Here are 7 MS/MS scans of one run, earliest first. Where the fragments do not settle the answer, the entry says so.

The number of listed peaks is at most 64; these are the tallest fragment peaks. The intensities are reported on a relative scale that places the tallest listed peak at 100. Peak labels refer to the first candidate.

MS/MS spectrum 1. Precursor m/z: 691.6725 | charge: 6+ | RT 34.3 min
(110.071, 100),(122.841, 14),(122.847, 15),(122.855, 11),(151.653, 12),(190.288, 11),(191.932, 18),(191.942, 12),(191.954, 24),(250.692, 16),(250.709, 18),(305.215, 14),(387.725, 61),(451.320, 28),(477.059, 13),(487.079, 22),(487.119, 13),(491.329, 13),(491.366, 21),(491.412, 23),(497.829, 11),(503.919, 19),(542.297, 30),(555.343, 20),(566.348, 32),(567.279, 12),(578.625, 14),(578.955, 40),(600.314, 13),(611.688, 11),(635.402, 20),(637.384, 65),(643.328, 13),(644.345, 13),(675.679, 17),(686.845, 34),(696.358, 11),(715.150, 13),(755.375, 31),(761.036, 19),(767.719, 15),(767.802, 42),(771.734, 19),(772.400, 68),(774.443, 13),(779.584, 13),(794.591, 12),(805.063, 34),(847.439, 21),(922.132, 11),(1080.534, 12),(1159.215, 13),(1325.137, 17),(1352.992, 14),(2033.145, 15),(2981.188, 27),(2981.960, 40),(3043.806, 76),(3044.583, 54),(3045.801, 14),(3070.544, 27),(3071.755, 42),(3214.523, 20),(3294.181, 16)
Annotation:
| m/z | ion |
|---|---|
| 110.071 | immonium H |
| 637.384 | y3 |
| 387.725 | y4²⁺ |
| 566.348 | y2 |
| 542.297 | y7²⁺ |
| 451.320 | y1 |
| 555.343 | b5²⁺ |
| 578.625 | y13³⁺ |
| 305.215 | tag ion |
| 774.443 | y4 |
| 497.829 | b4²⁺ |
| 696.358 | b7²⁺ |
First choice: [+304.2071]-K[+304.2071]GSLDS[+79.9663]DNDDEK[+304.2071]DPQHSSNATHHADK[+304.2071]
Posterior probability: 80%
Close rivals: -

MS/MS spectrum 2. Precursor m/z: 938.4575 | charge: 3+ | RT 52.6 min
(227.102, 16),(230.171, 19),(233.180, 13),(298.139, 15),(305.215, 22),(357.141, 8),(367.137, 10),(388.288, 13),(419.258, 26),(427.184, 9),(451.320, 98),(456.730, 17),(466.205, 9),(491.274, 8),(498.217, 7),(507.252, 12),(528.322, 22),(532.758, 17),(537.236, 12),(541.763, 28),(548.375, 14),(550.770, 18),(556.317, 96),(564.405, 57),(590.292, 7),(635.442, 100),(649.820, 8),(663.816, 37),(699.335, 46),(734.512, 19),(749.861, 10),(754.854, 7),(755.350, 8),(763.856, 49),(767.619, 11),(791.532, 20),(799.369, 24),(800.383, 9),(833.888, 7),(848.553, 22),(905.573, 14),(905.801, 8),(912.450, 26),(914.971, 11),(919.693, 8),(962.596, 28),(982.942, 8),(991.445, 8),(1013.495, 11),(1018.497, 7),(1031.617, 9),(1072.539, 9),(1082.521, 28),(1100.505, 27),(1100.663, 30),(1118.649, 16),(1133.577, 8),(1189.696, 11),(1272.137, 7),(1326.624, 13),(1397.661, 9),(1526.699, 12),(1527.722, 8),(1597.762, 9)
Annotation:
| m/z | ion |
|---|---|
| 635.442 | y3 |
| 451.320 | y1 |
| 556.317 | b2 |
| 564.405 | y2 |
| 763.856 | b12²⁺ |
| 699.335 | b11²⁺ |
| 663.816 | b10²⁺ |
| 541.763 | b8-H2O²⁺ |
| 1082.521 | b8-H2O |
| 962.596 | y8 |
| 419.258 | b1 |
| 912.450 | b6 |
| 799.369 | b13²⁺ |
| 848.553 | y6 |
| 528.322 | a2 |
| 305.215 | tag ion |
| 791.532 | y5 |
| 734.512 | y4 |
| 550.770 | b8²⁺ |
| 456.730 | b6²⁺ |
| 1118.649 | y10-H3PO4 |
| 227.102 | int PE |
| 298.139 | int PEA |
| 905.573 | y7 |
| 1326.624 | b10 |
| 1526.699 | b12 |
| 507.252 | b7²⁺ |
| 1189.696 | y11-H3PO4 |
| 1013.495 | b7 |
| 1031.617 | y9-H3PO4 |
| 427.184 | int PEAE |
| 800.383 | y14-NH3²⁺ |
| 1397.661 | b11 |
| 357.141 | int PGSD |
| 905.801 | precursor-H3PO4³⁺ |
| 991.445 | b19-H3PO4²⁺ |
| 755.350 | b12-NH3²⁺ |
| 833.888 | b14-H2O²⁺ |
| 498.217 | int PEAEA |
| 590.292 | b9-H2O²⁺ |
| 754.854 | b12-H2O²⁺ |
First choice: [+304.2071]-NHPGSDTSPEAEASS[+79.9663]GGGGVALK[+304.2071]
Posterior probability: 60%
Close rivals: [+304.2071]-NHPGSDTSPEAEAS[+79.9663]SGGGGVALK[+304.2071] - 40%
Same sequence; the site is what is uncertain.

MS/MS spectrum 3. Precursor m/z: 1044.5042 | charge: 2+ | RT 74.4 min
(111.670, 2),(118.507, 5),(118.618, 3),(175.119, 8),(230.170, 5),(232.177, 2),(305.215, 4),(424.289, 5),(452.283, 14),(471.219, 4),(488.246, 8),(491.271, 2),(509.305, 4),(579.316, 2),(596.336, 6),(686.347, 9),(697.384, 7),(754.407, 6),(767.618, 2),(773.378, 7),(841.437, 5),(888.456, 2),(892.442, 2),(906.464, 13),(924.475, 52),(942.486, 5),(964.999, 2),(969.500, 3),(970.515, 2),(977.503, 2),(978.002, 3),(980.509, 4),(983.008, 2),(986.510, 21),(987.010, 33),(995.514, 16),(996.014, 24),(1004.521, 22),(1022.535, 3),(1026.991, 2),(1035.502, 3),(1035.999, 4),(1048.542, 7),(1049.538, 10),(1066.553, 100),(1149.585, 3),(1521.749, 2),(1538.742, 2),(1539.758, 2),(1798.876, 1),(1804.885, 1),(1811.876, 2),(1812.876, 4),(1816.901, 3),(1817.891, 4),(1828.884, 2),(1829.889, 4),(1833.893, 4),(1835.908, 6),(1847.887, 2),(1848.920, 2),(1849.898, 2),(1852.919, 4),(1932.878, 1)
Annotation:
| m/z | ion |
|---|---|
| 1066.553 | y10 |
| 924.475 | b7-H3PO4 |
| 996.014 | precursor-H3PO4²⁺ iso1 |
| 995.514 | precursor-H3PO4²⁺ |
| 452.283 | b1 |
| 686.347 | y6 |
| 175.119 | y1 |
| 488.246 | y4 |
| 773.378 | y7 |
| 1048.542 | y10-H2O |
| 697.384 | b4 |
| 596.336 | b3 |
| 754.407 | b5 |
| 424.289 | a1 |
| 841.437 | b6 |
| 509.305 | b2 |
| 1035.999 | precursor-H2O²⁺ iso1 |
| 305.215 | tag ion |
| 471.219 | y4-NH3 |
| 969.500 | y9 |
| 1149.585 | y11-H3PO4 |
| 1035.502 | precursor-H2O²⁺ |
| 1539.758 | y16-H3PO4 iso1 |
| 1538.742 | y16-H3PO4 |
| 579.316 | int PPVSPT |
First choice: [+304.2071]-FGSTGST[+79.9663]PPVSPTPSER
Posterior probability: 99%
Close rivals: -

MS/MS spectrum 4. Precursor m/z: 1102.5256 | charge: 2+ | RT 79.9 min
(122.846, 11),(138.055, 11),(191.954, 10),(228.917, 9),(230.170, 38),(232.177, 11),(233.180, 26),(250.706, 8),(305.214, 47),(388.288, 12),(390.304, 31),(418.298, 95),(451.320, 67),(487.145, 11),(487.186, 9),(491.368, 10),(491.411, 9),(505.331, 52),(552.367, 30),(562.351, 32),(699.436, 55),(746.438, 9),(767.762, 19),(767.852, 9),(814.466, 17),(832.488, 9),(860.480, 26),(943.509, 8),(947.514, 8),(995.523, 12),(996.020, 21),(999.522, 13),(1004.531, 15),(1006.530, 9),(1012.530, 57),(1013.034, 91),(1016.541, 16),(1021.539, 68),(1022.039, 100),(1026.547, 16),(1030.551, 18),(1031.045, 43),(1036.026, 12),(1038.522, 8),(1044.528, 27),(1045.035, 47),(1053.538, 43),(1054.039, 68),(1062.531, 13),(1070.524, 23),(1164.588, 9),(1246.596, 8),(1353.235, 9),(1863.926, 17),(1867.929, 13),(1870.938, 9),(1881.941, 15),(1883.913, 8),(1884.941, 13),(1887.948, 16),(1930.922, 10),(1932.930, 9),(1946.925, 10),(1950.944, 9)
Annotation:
| m/z | ion |
|---|---|
| 418.298 | b1 |
| 1054.039 | precursor-H3PO4²⁺ iso1 |
| 451.320 | y1 |
| 699.436 | y3 |
| 505.331 | b2 |
| 305.214 | tag ion |
| 1053.538 | precursor-H3PO4²⁺ |
| 562.351 | b3 |
| 390.304 | a1 |
| 552.367 | y2 |
| 860.480 | b6 |
| 1070.524 | precursor-CH4SO²⁺ |
| 814.466 | y4 |
| 1016.541 | b8-H3PO4 |
| 1026.547 | y6-CH4SO |
| 746.438 | b5 |
| 832.488 | a6 |
| 943.509 | y5 |
| 947.514 | b7 |
| 1246.596 | y8-H3PO4 |
First choice: [+304.2071]-LSGPSNSS[+79.9663]M[+15.9949]EDFTK[+304.2071]
Posterior probability: 90%
Close rivals: [+304.2071]-LSGPSNS[+79.9663]SM[+15.9949]EDFTK[+304.2071] - 5%
Same sequence; the site is what is uncertain.

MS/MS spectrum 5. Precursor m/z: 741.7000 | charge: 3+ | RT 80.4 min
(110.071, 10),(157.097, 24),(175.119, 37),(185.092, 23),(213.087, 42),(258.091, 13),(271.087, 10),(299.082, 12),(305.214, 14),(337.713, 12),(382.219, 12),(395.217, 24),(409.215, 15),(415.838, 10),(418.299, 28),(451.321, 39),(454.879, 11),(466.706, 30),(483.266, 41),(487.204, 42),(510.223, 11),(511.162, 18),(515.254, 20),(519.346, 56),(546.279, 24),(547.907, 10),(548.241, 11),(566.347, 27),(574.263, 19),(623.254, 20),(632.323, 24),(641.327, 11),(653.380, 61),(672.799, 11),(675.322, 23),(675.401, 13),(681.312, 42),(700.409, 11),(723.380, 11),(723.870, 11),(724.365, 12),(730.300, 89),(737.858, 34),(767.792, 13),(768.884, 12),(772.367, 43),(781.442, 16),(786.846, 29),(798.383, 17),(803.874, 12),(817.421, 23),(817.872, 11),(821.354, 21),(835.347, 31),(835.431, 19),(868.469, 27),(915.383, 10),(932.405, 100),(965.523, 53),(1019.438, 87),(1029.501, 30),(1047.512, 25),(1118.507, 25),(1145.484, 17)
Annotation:
| m/z | ion |
|---|---|
| 653.380 | y3 |
| 519.346 | b2 |
| 965.523 | y6 |
| 483.266 | y6²⁺ |
| 451.321 | y1 |
| 418.299 | b1 |
| 868.469 | y5 |
| 566.347 | y2 |
| 1047.512 | b7-H3PO4 |
| 835.431 | b5-H3PO4 |
| 1145.484 | b7 |
| 781.442 | y4 |
| 305.214 | tag ion |
| 675.401 | b4-H3PO4 |
| 382.219 | y4-H2O²⁺ |
First choice: [+304.2071]-LTS[+79.9663]SC[+57.0215]PDLPSQSDK[+304.2071]
Posterior probability: 55%
Close rivals: [+304.2071]-LTSS[+79.9663]C[+57.0215]PDLPSQSDK[+304.2071] - 40%
Same sequence; the site is what is uncertain.

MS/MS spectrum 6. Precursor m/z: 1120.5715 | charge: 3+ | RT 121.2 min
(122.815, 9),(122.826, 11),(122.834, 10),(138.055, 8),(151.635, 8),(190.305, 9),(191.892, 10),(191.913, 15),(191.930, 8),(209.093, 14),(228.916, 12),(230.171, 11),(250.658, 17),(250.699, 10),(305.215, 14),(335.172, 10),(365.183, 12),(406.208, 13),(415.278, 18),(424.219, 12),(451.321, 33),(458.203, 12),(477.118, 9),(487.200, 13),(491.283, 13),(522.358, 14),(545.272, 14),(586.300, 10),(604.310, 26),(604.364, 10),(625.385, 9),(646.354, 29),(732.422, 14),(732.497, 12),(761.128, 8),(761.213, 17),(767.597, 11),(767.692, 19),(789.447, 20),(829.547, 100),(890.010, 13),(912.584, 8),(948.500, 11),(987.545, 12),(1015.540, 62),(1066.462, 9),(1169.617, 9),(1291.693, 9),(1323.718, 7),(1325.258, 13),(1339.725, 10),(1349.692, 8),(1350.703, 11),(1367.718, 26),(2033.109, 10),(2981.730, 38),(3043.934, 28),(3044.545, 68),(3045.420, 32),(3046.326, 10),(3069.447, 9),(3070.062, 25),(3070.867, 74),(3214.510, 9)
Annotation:
| m/z | ion |
|---|---|
| 829.547 | y5 |
| 1015.540 | b7 |
| 451.321 | y1 |
| 646.354 | y9²⁺ |
| 1367.718 | b11 |
| 789.447 | b5 |
| 415.278 | y5²⁺ |
| 732.422 | b4 |
| 522.358 | y2 |
| 305.215 | tag ion |
| 424.219 | int TPPQ |
| 732.497 | y4 |
| 987.545 | a7 |
| 604.364 | b3 |
| 1339.725 | a11 |
| 1291.693 | y9 |
| 1169.617 | b9 |
| 912.584 | y6-H3PO4 |
First choice: [+304.2071]-LGEQGPEPGPTPPQTPT[+79.9663]PPST[+79.9663]PPLAK[+304.2071]
Posterior probability: 45%
Close rivals: [+304.2071]-LGEQGPEPGPTPPQT[+79.9663]PTPPST[+79.9663]PPLAK[+304.2071] - 35%
Same sequence; the site is what is uncertain.

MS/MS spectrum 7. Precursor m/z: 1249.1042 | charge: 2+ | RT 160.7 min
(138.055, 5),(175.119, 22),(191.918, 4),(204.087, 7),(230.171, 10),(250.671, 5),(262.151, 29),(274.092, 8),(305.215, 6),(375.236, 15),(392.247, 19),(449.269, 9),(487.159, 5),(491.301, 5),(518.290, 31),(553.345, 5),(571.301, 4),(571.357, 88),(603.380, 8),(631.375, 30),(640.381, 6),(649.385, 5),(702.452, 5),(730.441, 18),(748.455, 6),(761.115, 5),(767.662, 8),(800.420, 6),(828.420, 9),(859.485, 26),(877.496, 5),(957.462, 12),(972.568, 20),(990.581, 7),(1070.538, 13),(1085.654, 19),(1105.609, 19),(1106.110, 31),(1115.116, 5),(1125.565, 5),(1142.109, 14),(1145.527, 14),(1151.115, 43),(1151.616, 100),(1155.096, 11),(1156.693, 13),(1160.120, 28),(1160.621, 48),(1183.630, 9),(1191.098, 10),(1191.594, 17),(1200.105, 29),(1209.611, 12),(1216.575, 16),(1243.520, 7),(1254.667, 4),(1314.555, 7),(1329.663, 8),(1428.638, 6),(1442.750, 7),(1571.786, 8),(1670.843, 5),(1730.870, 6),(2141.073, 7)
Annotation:
| m/z | ion |
|---|---|
| 571.357 | y5 |
| 518.290 | b3-H3PO4 |
| 631.375 | b4-H3PO4 |
| 1200.105 | precursor-H3PO4²⁺ |
| 262.151 | y2 |
| 859.485 | b6-H3PO4 |
| 175.119 | y1 |
| 972.568 | b7-H3PO4 |
| 392.247 | b1 |
| 1085.654 | b8-H3PO4 |
| 730.441 | b5-H3PO4 |
| 1216.575 | y13-H3PO4 |
| 375.236 | y3 |
| 1156.693 | b9-H3PO4 |
| 1070.538 | b7 |
| 957.462 | b6 |
| 828.420 | b5 |
| 1183.630 | b8 |
| 449.269 | b2 |
| 1571.786 | y16-H3PO4 |
| 1329.663 | y14-H3PO4 |
| 1314.555 | y13 |
| 1243.520 | y12 |
| 1442.750 | y15-H3PO4 |
| 305.215 | tag ion |
| 800.420 | a5 |
| 640.381 | y6-H3PO4 |
| 1670.843 | y17-H3PO4 |
| 553.345 | y5-H2O |
| 1254.667 | b9 |
First choice: [+304.2071]-SGS[+79.9663]IVELLAGGGSSC[+57.0215]S[+79.9663]PVLSR
Posterior probability: 90%
Close rivals: -

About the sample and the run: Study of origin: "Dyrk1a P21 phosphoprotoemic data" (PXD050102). Sample species: Mus musculus. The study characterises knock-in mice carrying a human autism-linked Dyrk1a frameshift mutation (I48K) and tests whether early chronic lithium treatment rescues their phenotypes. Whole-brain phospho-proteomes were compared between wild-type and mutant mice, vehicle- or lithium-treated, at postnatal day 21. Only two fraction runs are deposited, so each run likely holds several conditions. Sample details: material: whole brain; time: postnatal day 21; extract: phosphopeptide immunoaffinity enrichment. The proteins had been digested by trypsin. These are HCD spectra acquired on Orbitrap Fusion.